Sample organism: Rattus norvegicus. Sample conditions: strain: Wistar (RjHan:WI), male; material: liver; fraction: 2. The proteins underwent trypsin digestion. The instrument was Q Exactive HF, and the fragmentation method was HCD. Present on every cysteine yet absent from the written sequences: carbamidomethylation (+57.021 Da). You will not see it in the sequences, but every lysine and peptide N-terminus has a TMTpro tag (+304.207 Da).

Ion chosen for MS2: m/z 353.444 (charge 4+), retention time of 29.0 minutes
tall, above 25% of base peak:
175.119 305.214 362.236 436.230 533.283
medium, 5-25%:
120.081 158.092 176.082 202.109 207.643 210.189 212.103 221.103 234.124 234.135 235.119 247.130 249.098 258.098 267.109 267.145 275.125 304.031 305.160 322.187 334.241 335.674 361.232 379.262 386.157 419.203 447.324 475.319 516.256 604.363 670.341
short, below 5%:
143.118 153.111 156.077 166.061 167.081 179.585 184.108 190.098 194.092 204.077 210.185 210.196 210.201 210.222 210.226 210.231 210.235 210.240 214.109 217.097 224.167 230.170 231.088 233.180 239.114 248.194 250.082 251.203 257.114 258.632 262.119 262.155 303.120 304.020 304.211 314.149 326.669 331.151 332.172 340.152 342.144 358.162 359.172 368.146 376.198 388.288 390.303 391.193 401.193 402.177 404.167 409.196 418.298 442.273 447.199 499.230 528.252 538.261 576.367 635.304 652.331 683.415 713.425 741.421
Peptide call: GIEHHPNFR
Assignment confidence: 99%
Alternatives: -
Elemental formula: C57[13C]7H96N18[15N]2O16
Monoisotopic mass: 1409.7489 Da
Cleavages seen: 8 of 8
From protein: Bifunctional UDP-N-acetylglucosamine 2-epimerase/N-acetylmannosamine kinase (Gne, O35826)
Position in protein: 269-277
Protein's organism: Rattus norvegicus
Order not fixed by the main ion series: none
Ions assigned: y1 at 175.119 | y2 at 322.187 | y3 at 436.230 | y4 at 533.283 | y4(2+) at 267.145 | y5 at 670.341 | y5(2+) at 335.674 | b1 at 362.236 | b2 at 475.319 | b3 at 604.363 | b4 at 741.421 | y1-NH3 at 158.092 | y2-NH3 at 305.160 | y3-NH3 at 419.203 | y4-NH3 at 516.256 | y4-NH3(2+) at 258.632 | a1 at 334.241 | a2 at 447.324 | a3 at 576.367 | a4 at 713.425 | internal-PN-CO at 184.108 | internal-PN at 212.103 | internal-NF-CO at 234.124 | internal-HP at 235.119 | internal-EH-CO at 239.114 | internal-HH-CO at 247.130 | internal-EH-H2O at 249.098 | internal-NF at 262.119 | internal-EH at 267.109 | internal-HH at 275.125 | internal-PNF at 359.172 | internal-EHH-H2O at 386.157 | internal-EHH at 404.167 | imm(F) at 120.081 | tag ion at 305.214